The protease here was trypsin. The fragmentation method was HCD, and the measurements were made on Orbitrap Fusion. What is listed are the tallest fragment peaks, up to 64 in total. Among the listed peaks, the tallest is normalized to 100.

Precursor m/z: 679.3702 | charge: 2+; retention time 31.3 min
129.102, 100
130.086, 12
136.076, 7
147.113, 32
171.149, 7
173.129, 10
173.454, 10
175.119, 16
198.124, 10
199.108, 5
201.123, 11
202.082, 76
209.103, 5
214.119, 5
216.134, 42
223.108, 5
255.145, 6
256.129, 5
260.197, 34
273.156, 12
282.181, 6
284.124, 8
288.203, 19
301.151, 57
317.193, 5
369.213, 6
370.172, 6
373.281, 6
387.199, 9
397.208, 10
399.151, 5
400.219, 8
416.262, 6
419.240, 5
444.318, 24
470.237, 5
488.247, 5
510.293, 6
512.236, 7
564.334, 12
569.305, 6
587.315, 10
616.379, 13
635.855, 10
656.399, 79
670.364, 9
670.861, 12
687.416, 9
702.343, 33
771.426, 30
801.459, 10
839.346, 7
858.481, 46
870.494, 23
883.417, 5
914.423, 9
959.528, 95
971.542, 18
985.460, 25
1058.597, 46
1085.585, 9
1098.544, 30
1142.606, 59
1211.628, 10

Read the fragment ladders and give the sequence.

The precursor ion at m/z 679.3702 carries charge 2+, so its neutral mass is 1356.726 Da.

Start at 19.018 (water plus a proton) and follow the y series from the C-terminus:
y1 147.113: +128.095 = K
y2 260.197: +113.084 = L/I
y3 373.281: +113.084 = L/I
y4 444.318: +71.037 = A
y6 656.399: +212.081 = possibly D + P (order not shown)
y7 771.426: +115.027 = D
y8 870.494: +99.068 = V
y9 971.542: +101.048 = T
y10 1085.585: +114.043 = N
y11 1142.606: +57.021 = G
Remaining mass between the last y ion and MH+: 215.13 = possibly K + S (order not shown)

The b series goes from the N-terminus, and its starting value is a proton (1.007):
b2 216.134: +215.127 = possibly K + S (order not shown)
b3 273.156: +57.022 = G
b4 387.199: +114.043 = N
b5 488.247: +101.048 = T
b6 587.315: +99.068 = V
b7 702.343: +115.028 = D
b9 914.423: +212.080 = possibly D + P (order not shown)
b10 985.460: +71.037 = A
b11 1098.544: +113.084 = L/I
b12 1211.628: +113.084 = L/I
From the final b ion to the whole peptide (MH+ minus water): 128.09 = K

Together the steps give [215.127 Da]GNTVD[212.080 Da]ALLK, with each open stretch written as its mass. L is written for L/I.

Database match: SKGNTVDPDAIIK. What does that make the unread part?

215.127: SK, 215.127 by calculation
212.080: PD, 212.080 by calculation
Peptide mass: 1356.725 Da (calculated).

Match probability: 99%
Ions assigned:
ion	m/z
y1	147.11
y2	260.20
y3	373.28
y4	444.32
y6	656.40
y7	771.43
y8	870.49
y9	971.54
y10	1085.59
y11	1142.61
y12^2+	635.86
b2	216.13
b3	273.16
b4	387.20
b5	488.25
b6	587.32
b7	702.34
b9	914.42
b10	985.46
b11	1098.54
b12	1211.63
y1-18	129.10
y1-17	130.09
b2-18	198.12
b2-17	199.11
b3-18	255.15
b3-17	256.13
b4-17	370.17
b5-18	470.24
b6-18	569.31
precursor-18^2+	670.36
precursor-17^2+	670.86
internal TV-28	173.13
internal TV	201.12
internal PDA	284.12
internal PDAI	397.21
internal DPDA	399.15
internal PDAII	510.29